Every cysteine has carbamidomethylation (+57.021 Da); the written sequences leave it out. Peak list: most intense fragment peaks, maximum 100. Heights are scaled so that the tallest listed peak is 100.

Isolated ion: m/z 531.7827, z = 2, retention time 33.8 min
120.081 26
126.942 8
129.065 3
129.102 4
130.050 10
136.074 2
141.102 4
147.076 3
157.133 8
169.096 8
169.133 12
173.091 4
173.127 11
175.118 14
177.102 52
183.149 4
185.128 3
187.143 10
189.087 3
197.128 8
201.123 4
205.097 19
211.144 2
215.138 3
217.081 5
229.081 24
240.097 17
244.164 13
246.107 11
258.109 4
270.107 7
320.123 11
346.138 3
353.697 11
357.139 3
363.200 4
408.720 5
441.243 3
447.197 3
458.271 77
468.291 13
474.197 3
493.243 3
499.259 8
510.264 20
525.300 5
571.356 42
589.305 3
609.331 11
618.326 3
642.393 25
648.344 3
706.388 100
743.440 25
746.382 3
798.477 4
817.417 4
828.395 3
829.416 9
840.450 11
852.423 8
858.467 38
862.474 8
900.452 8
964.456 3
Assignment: GFDTALPVSR
Est. probability: 99%
Alternatives: n/a
Modifications: none
Molecular formula: C47H75N13O15
Bond coverage: 6 of 9
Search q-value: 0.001
From protein: oxaloacetate tautomerase (FAHD1, A0A2B4SL91)
Protein positions: 299-308
Order not fixed by the main ion series: G1-F2, P7-S9
Matched peaks: y_4 = 458.271, a_2 = 177.102, y_5 = 571.356, y_8 = 858.467, immonium F = 120.081, y_6 = 642.393, y_7 = 743.440, b_2 = 205.097, y_1 = 175.118, internal PV-CO = 169.133, b_3 = 320.123, y_8-H2O = 840.450, internal PV = 197.128, internal AL-CO = 157.133, internal DT = 217.081, internal TA = 173.091, internal LP-CO = 183.149, internal AL = 185.128, b_5-H2O = 474.197, y_4-NH3 = 441.243, internal DT-CO = 189.087, internal LP = 211.144

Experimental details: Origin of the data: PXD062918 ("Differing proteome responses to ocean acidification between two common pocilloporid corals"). Species sampled: Stylophora pistillata. Sample conditions: material: whole body tissue; treatment: seawater pCO2 ~940 ppm; time: 62 days; medium: seawater at 28 C; method: Q Exactive HF, label-free. Enzyme used for proteolysis: trypsin. Fragment ions were generated by HCD.